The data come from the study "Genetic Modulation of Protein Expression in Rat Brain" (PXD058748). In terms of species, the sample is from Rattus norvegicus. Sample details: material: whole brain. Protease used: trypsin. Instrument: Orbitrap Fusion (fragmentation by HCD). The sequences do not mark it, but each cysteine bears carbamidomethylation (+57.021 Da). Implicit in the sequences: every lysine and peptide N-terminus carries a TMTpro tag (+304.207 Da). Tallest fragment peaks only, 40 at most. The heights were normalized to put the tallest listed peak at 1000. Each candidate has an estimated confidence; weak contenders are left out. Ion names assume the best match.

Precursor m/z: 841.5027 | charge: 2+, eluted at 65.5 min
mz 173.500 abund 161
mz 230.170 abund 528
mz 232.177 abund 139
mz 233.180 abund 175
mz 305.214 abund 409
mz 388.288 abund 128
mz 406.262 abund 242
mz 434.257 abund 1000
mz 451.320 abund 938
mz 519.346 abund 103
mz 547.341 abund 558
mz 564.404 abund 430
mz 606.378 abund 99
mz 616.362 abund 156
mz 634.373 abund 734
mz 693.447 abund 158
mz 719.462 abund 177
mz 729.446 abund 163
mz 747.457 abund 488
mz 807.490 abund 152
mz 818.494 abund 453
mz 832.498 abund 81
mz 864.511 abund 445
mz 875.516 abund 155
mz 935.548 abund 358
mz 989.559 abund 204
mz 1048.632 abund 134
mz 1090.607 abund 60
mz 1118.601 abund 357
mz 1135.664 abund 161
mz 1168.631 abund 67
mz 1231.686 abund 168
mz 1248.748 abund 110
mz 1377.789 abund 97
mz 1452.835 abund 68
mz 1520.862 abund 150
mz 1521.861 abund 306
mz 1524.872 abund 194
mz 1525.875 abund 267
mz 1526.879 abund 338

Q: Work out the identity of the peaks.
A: 451.32 = y(1), 564.40 = y(2), 693.45 = y(3), 807.49 = y(4), 864.51 = y(5), 935.55 = y(6), 1048.63 = y(7), 1135.66 = y(8), 1248.75 = y(9), 434.26 = b(1), 547.34 = b(2), 634.37 = b(3), 747.46 = b(4), 818.49 = b(5), 875.52 = b(6), 989.56 = b(7), 1118.60 = b(8), 1231.69 = b(9), 616.36 = b(3)-18, 729.45 = b(4)-18, 406.26 = a(1), 519.35 = a(2), 606.38 = a(3), 719.46 = a(4), 1090.61 = a(8), 832.50 = precursor-18^2, 305.21 = intact tag

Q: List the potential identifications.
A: ELSLAGNELK
Confidence in the match: very high, 99%
Close rivals: nothing close

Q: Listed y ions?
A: y1, y2, y3, y4, y5, y6, y7, y8 and y9.

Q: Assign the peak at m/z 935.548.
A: m/z 935.548 corresponds to y(6), i.e. the last 6 residues (AGNELK), charge 1+.

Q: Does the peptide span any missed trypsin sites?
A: None present.